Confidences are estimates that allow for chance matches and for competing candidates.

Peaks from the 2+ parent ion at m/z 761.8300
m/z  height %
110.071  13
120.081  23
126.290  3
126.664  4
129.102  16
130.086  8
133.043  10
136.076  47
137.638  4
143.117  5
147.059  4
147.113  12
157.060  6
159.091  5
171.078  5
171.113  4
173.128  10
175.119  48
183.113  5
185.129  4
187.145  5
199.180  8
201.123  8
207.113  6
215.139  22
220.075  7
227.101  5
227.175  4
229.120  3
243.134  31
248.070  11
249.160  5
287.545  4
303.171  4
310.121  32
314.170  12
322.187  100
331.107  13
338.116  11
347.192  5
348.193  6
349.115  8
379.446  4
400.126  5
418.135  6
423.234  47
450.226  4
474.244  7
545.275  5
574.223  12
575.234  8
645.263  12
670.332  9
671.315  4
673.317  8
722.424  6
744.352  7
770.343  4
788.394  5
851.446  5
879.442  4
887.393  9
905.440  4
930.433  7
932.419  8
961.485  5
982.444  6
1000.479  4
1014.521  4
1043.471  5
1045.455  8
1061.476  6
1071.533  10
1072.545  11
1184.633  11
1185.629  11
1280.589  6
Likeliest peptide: C[Carbamidomethyl]STSSLLEAC[Trioxidation]TFR (high, 90%)
Mods: carbamidomethylation on C1 and trioxidation on C10
Chemical formula: C60H99N17O25S2
Precursor mass error: +1.0 ppm
Intensity explained: 39%
Bonds covered: 9 of 12
From protein: Serotransferrin (TF, P02787)
Protein's organism: Homo sapiens
Stretches of unproven order: C1-S2, L7-E8
Ion assignments: 120.081 -> Imm-F | 133.043 -> a1 | 175.119 -> y1 | 220.075 -> a2 | 248.070 -> b2 | 314.170 -> int(LEA) | 322.187 -> y2 | 331.107 -> b3-H2O | 349.115 -> b3 | 418.135 -> b4-H2O | 423.234 -> y3 | 574.223 -> y4 | 645.263 -> y5 | 887.393 -> y7 | 1000.479 -> y8

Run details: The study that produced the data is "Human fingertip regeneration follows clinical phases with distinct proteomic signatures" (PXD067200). The sample originates from Homo sapiens. Experimental condition: material: wound fluid; clinical group: fingertip amputation wound; treatment: silicone finger cap. Digestion was done with trypsin. Mass spectrometer used: Q Exactive HF.